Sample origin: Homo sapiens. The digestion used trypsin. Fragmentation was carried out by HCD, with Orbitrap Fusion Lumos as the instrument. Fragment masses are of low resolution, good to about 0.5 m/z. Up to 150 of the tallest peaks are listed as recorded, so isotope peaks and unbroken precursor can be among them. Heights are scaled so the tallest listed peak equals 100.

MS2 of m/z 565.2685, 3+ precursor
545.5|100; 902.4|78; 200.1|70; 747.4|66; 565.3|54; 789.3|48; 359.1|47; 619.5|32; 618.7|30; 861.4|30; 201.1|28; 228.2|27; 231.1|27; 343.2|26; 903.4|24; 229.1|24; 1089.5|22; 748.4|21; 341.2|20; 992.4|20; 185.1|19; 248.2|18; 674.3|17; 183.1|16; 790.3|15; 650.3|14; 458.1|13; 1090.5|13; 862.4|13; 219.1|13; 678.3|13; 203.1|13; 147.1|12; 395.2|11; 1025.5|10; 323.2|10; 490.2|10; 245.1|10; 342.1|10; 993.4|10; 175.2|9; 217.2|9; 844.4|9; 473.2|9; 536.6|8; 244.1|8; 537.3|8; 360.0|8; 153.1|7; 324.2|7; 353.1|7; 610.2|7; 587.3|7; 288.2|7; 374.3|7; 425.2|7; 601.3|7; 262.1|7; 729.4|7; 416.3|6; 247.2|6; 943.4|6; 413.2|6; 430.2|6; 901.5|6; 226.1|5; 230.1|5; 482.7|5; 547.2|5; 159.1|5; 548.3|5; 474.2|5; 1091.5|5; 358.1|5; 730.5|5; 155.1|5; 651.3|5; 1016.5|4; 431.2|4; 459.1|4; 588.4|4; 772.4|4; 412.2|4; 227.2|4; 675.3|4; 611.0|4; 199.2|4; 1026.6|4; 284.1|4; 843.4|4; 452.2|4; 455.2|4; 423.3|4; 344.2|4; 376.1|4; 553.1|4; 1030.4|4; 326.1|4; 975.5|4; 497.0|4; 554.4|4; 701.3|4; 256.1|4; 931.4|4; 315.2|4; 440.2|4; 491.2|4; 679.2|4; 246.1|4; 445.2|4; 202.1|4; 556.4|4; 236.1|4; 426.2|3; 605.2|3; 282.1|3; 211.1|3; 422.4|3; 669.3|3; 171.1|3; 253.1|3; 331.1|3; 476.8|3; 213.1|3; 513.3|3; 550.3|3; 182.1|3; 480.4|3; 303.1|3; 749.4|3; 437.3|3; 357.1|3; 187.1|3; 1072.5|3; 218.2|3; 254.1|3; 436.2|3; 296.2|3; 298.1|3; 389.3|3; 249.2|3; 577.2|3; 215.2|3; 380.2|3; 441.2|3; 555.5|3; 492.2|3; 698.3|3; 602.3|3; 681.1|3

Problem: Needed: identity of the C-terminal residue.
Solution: Lysine [K].

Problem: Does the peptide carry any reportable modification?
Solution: No reportable modification.

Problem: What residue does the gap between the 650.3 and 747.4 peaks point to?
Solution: A gap of 97.1 fits proline (P), residue mass 97.1.

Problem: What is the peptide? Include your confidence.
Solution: DDQVFPMNPPKYDK
Probability correct: 99%

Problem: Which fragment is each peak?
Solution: y1 = 147.1, a2 = 203.1, b2 = 231.1, y2-H2O = 244.1, y2 = 262.1, a3 = 331.1, b3-H2O = 341.2, b3 = 359.1, b3 M+1 = 360.0, y3 = 425.2, b4 = 458.1, b4 M+1 = 459.1, y9++ = 545.5, b5 = 605.2, y10++ = 618.7, y5 = 650.3, y5 M+1 = 651.3, a6 = 674.3, y6-H2O = 729.4, y6 = 747.4, y6 M+1 = 748.4, y7-NH3 = 844.4, y7 = 861.4, y7 M+1 = 862.4, y8 = 992.4, y8 M+1 = 993.4, y9 = 1089.5, y9 M+1 = 1090.5